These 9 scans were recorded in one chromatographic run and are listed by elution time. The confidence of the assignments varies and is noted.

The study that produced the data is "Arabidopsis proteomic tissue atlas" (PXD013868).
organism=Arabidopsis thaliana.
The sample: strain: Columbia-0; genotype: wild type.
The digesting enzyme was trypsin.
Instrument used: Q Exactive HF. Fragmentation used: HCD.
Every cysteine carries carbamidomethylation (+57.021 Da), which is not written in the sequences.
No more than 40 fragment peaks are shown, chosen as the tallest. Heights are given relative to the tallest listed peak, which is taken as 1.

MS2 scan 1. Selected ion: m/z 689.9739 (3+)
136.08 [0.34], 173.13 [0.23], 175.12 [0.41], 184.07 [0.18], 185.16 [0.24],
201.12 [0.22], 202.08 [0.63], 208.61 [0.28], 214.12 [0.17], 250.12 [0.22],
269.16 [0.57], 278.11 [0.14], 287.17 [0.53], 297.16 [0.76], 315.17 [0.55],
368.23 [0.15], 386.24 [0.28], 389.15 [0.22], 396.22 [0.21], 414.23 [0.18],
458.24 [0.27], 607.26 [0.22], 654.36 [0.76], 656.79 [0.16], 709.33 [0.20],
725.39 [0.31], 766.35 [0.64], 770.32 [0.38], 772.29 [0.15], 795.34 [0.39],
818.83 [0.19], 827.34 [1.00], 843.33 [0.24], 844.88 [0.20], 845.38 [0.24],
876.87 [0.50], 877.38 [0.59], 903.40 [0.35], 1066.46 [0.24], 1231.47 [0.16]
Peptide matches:
  GGSLVNYYM(ox)YHGGTNFDR selected as M+1: almost certain, 99%
Formula: C91H127N25O29S
Calculated monoisotopic mass: 2065.8952 Da
Cleavages seen: 10 of 17
Ions assigned: 136.08 = immonium Y | 173.13 = int(SL-CO) | 175.12 = y1+ | 184.07 = b3-H2O+ | 201.12 = int(SL) | 202.08 = b3+ | 214.12 = int(VN) | 250.12 = int(NY-CO) | 278.11 = int(NY) | 287.17 = a4+ | 297.16 = b4-H2O+ | 315.17 = b4+ | 386.24 = a5+ | 396.22 = b5-H2O+ | 414.23 = b5+ | 607.26 = y10++ | 709.33 = y6+ | 766.35 = y7+ | 770.32 = y12++ | 795.34 = y13-CH4SO++ | 818.83 = y13-NH3++ | 827.34 = y13++ | 844.88 = y14-CH4SO++ | 845.38 = y14-CH4SO++ isotope | 876.87 = y14++ | 877.38 = y14++ isotope | 903.40 = y8+ | 1066.46 = y9+

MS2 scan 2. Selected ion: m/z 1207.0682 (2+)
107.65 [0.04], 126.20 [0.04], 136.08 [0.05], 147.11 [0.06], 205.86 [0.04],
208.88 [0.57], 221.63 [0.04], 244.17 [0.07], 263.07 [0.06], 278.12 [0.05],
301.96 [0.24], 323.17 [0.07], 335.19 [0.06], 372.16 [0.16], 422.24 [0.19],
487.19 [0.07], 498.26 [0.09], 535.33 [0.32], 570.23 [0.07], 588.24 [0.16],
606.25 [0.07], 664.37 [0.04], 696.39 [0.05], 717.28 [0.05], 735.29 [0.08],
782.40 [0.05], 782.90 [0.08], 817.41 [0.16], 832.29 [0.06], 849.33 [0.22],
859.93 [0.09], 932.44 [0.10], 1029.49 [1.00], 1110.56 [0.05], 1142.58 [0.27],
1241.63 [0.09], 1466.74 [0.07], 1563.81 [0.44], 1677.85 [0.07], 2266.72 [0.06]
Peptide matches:
  ELM(ox)DTENPPQVLPN(deam)GYVYSTK selected as M+1: highly likely, 90%
Formula: C106H162N24O38S
Calculated monoisotopic mass: 2411.1203 Da
Cleavages seen: 10 of 20
Ions assigned: 136.08 = immonium Y | 147.11 = y1+ | 263.07 = int(M(ox)D) | 323.17 = int(PPQ) | 335.19 = y3+ | 372.16 = b3-H2O+ | 422.24 = int(PPQV) | 487.19 = b4-H2O+ | 498.26 = y4+ | 535.33 = int(PPQVL) | 588.24 = b5-H2O+ | 606.25 = b5+ | 717.28 = b6-H2O+ | 735.29 = b6+ | 817.41 = y7+ | 849.33 = b7+ | 932.44 = y8+ | 1029.49 = y9+ | 1142.58 = y10+ | 1563.81 = y14+ | 1677.85 = y15+

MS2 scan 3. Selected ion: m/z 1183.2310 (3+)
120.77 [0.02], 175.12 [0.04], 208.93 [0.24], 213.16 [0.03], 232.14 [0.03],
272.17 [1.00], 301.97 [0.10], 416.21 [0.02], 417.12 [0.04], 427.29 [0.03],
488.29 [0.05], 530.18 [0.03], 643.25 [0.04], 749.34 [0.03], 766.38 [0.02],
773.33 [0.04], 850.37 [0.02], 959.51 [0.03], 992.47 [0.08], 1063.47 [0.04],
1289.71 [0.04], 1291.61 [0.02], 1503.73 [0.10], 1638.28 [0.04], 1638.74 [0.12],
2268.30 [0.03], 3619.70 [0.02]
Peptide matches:
  LVTLVEAGQHLQPIEYCPAEAVAHM(ox)PCEDPR selected as M+1: about even, 60%
Ions assigned: 175.12 = y1+ | 213.16 = b2+ | 272.17 = y2+ | 427.29 = b4+ | 773.33 = y6+ | 1289.71 = b12+ | 1638.28 = b29++

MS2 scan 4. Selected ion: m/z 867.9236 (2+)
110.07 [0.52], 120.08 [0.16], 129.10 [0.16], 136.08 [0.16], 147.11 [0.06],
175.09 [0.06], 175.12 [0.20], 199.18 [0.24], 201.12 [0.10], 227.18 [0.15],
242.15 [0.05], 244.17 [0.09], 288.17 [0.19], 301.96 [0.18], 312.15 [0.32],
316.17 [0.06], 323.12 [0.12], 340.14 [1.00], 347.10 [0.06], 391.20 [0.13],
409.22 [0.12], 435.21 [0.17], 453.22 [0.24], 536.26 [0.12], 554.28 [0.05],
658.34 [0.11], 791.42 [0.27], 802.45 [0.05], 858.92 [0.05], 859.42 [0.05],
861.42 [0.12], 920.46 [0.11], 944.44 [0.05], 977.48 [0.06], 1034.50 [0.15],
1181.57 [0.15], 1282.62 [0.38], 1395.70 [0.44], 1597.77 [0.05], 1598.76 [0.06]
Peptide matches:
  HW(ox)ITFNEPWVFSR: more likely than not, 75%
Ions assigned: 110.07 = immonium H | 120.08 = immonium F | 175.12 = y1+ | 288.17 = int(W(ox)I-CO) | 312.15 = a2+ | 316.17 = int(W(ox)I) | 340.14 = b2+ | 409.22 = y3+ | 435.21 = b3-H2O+ | 453.22 = b3+ | 536.26 = b4-H2O+ | 554.28 = b4+ | 791.42 = y6+ | 858.92 = prec-H2O++ | 859.42 = prec-NH3++ | 920.46 = y7+ | 944.44 = b7+ | 1034.50 = y8+ | 1181.57 = y9+ | 1282.62 = y10+ | 1395.70 = y11+ | 1597.77 = y12+ | 1598.76 = y12+ isotope

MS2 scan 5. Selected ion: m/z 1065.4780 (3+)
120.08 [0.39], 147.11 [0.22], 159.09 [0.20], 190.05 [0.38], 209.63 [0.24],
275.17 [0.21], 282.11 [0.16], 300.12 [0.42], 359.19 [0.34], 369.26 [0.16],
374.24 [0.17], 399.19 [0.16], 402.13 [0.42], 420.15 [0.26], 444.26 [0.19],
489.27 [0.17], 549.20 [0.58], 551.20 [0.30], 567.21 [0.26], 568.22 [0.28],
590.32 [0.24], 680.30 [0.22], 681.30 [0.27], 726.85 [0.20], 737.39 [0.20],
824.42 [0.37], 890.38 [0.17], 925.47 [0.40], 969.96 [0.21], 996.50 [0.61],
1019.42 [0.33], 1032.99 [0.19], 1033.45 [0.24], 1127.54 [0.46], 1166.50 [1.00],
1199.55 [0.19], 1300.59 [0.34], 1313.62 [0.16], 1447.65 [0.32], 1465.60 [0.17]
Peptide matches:
  RVICMDDEFPSDVNSNWMATSFTDVQK selected as M+2: almost certain, 98%
Formula: C136H206N36O47S3
Calculated monoisotopic mass: 3191.3998 Da
Cleavages seen: 16 of 26
Ions assigned: 120.08 = b2-NH3++ | 147.11 = y1+ | 159.09 = immonium W | 275.17 = y2+ | 282.11 = int(PSD-H2O) | 300.12 = int(PSD) | 369.26 = b3+ | 374.24 = y3+ | 399.19 = int(PSDV) | 489.27 = y4+ | 590.32 = y5+ | 737.39 = y6+ | 824.42 = y7+ | 890.38 = b7+ | 925.47 = y8+ | 996.50 = y9+ | 1019.42 = b8+ | 1033.45 = b17++ | 1127.54 = y10+ | 1166.50 = b9+ | 1313.62 = y11+ | 1465.60 = b12+

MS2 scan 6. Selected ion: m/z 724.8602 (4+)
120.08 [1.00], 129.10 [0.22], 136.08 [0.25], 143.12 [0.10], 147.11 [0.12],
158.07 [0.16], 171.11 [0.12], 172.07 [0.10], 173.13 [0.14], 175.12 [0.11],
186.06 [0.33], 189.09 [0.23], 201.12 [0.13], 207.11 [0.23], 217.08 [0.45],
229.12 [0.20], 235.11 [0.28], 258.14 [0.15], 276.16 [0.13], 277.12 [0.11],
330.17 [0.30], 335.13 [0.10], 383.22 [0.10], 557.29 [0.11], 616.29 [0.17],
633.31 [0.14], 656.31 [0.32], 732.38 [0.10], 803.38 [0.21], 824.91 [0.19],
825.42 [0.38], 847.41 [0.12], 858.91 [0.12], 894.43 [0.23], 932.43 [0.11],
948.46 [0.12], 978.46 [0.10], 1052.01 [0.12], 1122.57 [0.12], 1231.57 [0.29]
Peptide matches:
  FSIGLFENSLADEKLPTTEFGSEAHR selected as M+1: about even, 60%
  FSIGLFEN(deam)SLADEKLPTTEFGSEAHR: less likely, 30%
The 1 Da shift has two readings: isotope or deamidation.
Ions assigned (top candidate): 120.08 = immonium F | 143.12 = int(IG-CO) | 171.11 = int(IG) | 173.13 = int(SI-CO) | 175.12 = y1+ | 189.09 = int(SE-CO) | 201.12 = int(SI) | 207.11 = a2+ | 217.08 = int(SE) | 235.11 = b2+ | 258.14 = int(EK) | 277.12 = int(FE) | 383.22 = y3+ | 616.29 = y11++ | 656.31 = y6+ | 803.38 = y7+ | 858.91 = y15++ | 894.43 = y16++ | 932.43 = y8+ | 978.46 = b9-NH3+ | 1231.57 = y11+

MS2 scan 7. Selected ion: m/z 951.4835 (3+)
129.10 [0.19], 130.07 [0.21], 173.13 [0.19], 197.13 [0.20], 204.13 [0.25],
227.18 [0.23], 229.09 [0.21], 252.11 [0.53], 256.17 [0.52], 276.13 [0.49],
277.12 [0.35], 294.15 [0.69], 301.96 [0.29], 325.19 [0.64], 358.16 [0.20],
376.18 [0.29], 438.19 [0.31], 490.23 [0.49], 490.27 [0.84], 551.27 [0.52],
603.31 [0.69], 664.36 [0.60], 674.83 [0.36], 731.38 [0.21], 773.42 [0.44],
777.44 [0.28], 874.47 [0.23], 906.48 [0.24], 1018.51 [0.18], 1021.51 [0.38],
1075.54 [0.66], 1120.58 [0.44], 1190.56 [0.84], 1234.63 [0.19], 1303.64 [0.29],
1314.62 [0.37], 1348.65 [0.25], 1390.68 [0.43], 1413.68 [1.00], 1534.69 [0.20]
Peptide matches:
  NHWLILEDVNNLSIDGGSTGIINGN(deam)GK selected as M+1: highly likely, 90%
Formula: C123H195N35O43
Calculated monoisotopic mass: 2850.4148 Da
Cleavages seen: 21 of 26
Ions assigned: 129.10 = y1-H2O+ | 204.13 = y2+ | 227.18 = int(LI) | 229.09 = int(NN) | 252.11 = b2+ | 358.16 = int(LED) | 376.18 = y4+ | 438.19 = b3+ | 490.23 = y5+ | 551.27 = b4+ | 603.31 = y6+ | 664.36 = b5+ | 674.83 = b11++ | 731.38 = b12++ | 773.42 = y8+ | 777.44 = b6+ | 874.47 = y9+ | 906.48 = b7+ | 1018.51 = y11+ | 1021.51 = b8+ | 1075.54 = y12+ | 1120.58 = b9+ | 1190.56 = y13+ | 1234.63 = b10+ | 1303.64 = y14+ | 1348.65 = b11+ | 1390.68 = y15+

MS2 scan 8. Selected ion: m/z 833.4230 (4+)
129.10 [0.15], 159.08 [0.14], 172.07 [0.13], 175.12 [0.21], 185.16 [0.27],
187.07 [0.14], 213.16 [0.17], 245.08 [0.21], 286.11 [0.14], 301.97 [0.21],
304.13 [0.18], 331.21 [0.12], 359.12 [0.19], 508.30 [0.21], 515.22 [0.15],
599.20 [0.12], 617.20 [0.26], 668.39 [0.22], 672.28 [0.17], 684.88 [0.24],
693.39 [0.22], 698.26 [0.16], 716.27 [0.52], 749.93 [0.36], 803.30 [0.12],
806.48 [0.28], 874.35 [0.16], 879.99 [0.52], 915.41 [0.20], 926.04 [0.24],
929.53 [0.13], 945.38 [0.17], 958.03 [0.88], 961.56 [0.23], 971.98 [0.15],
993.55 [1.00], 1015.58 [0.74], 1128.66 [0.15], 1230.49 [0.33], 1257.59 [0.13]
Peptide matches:
  ADGDEEVSAANGNIAGVM(ox)LLQELPHLSHLGVR selected as M+2: highly likely, 95%
Formula: C141H230N42O49S
Calculated monoisotopic mass: 3327.6518 Da
Cleavages seen: 20 of 31
Ions assigned: 159.08 = a2+ | 172.07 = int(NG) | 175.12 = y1+ | 187.07 = b2+ | 245.08 = int(DE) | 286.11 = int(NGN) | 304.13 = int(GVM(ox)) | 331.21 = y3+ | 359.12 = b4+ | 508.30 = y9++ | 599.20 = b6-H2O+ | 617.20 = b6+ | 668.39 = y6+ | 684.88 = y12-NH3++ | 693.39 = y12++ | 698.26 = b7-H2O+ | 716.27 = b7+ | 749.93 = y13++ | 803.30 = b8+ | 806.48 = y14++ | 874.35 = b9+ | 879.99 = y15++ | 926.04 = y17-CH4SO++ | 929.53 = y16++ | 945.38 = b10+ | 958.03 = y17++ | 993.55 = y18++ | 1015.58 = y9+ | 1128.66 = y10+ | 1230.49 = b13+

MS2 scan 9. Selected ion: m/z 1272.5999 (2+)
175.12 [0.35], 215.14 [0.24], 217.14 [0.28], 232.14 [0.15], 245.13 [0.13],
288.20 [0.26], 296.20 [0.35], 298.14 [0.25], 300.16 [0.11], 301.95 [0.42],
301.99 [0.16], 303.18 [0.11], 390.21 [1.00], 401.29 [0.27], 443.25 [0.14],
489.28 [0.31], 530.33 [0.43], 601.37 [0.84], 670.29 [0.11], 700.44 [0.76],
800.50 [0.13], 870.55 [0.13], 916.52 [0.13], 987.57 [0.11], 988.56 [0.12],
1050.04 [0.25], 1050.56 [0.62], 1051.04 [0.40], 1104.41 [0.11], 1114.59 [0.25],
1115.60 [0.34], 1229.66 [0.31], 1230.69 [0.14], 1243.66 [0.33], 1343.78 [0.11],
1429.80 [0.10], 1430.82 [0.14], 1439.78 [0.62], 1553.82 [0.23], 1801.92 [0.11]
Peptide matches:
  MIYSTCSM(ox)NPVEDEAVVAEILR selected as M+1: highly likely, 95%
Formula: C107H175N27O38S3
Calculated monoisotopic mass: 2542.1753 Da
Cleavages seen: 11 of 21
Ions assigned: 175.12 = y1+ | 217.14 = a2+ | 245.13 = b2+ | 288.20 = y2+ | 300.16 = int(EAV) | 401.29 = y3+ | 530.33 = y4+ | 601.37 = y5+ | 700.44 = y6+ | 870.55 = y8+ | 1104.41 = b9+ | 1243.66 = y11+ | 1439.78 = y13+ | 1553.82 = y14+